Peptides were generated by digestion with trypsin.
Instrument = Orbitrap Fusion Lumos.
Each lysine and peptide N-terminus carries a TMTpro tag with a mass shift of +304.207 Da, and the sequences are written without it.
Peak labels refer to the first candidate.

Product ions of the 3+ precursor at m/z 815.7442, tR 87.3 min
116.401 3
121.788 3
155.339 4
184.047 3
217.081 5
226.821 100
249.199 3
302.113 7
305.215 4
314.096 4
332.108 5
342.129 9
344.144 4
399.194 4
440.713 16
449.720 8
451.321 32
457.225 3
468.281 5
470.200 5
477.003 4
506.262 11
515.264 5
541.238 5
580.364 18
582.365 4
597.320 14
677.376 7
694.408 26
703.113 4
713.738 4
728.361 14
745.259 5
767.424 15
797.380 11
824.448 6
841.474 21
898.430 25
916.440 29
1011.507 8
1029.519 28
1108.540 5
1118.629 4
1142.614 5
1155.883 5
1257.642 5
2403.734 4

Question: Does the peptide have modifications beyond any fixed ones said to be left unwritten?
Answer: No modifications to list.

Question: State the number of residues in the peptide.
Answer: Its length is 15 residues.

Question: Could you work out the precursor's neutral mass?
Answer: The neutral mass is 2444.211 Da, from (m/z − 1.00728) × 3.

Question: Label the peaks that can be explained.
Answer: 217.081 is internal DT, 305.215 is whole tag, 314.096 is internal DDT-H2O, 332.108 is internal DDT, 344.144 is internal IDD, 451.321 is y1, 468.281 is b1, 580.364 is y2, 597.320 is b2, 677.376 is y3-NH3, 694.408 is y3, 728.361 is b3, 797.380 is b4-H2O, 824.448 is y4-NH3, 841.474 is y4, 898.430 is b5-H2O, 916.440 is b5, 1011.507 is b6-H2O, 1029.519 is b6, 1142.614 is b7, 1257.642 is b8

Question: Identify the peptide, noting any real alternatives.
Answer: YEMSTLIDDTMFNEK
Chance of being right: 0.99
Other possibilities: n/a